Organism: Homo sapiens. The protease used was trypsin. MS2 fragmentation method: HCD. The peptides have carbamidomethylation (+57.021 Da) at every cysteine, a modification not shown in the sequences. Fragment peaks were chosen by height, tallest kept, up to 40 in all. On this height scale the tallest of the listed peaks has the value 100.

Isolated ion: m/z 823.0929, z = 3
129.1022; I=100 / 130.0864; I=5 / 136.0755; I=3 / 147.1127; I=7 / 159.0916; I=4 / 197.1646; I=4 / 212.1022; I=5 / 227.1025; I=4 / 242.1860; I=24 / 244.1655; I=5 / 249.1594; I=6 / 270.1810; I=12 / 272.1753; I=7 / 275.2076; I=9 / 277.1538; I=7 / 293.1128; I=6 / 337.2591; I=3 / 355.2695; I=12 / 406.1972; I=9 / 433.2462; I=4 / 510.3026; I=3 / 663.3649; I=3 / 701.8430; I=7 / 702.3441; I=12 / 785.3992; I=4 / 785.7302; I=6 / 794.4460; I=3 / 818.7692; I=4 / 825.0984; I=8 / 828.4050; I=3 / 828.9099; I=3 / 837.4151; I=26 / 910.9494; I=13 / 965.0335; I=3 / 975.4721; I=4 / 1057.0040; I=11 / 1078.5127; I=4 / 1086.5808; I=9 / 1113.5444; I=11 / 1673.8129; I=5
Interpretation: IKIYEFPETDDEEENKLVKK [0.90]
PTMs: none
Elemental formula: C111H175N25O38
Calculated monoisotopic mass: 2466.2530 Da
Error: +1.6 ppm
Share of listed intensity explained: 70%
Cleavages seen: 8 of 19
Taxon: Homo sapiens
Neutral mass: 2466.257 Da
Stretches of unproven order: P7-V18
Fragment ions: 129.10 y(1)-H2O | 130.09 y(1)-NH3 | 136.08 imm(Y) | 147.11 y(1) | 242.19 b(2) | 275.21 y(2) | 337.26 b(3)-H2O | 355.27 b(3) | 406.20 internal IYE | 785.40 y(19) 3+ | 785.73 y(19) 3+ 13C | 794.45 b(6) | 828.41 y(14)-H2O 2+ | 828.91 y(14)-NH3 2+ | 837.42 y(14) 2+ | 910.95 y(15) 2+ | 975.47 y(16) 2+ | 1057.00 y(17) 2+ | 1113.54 y(18) 2+ | 1673.81 y(14)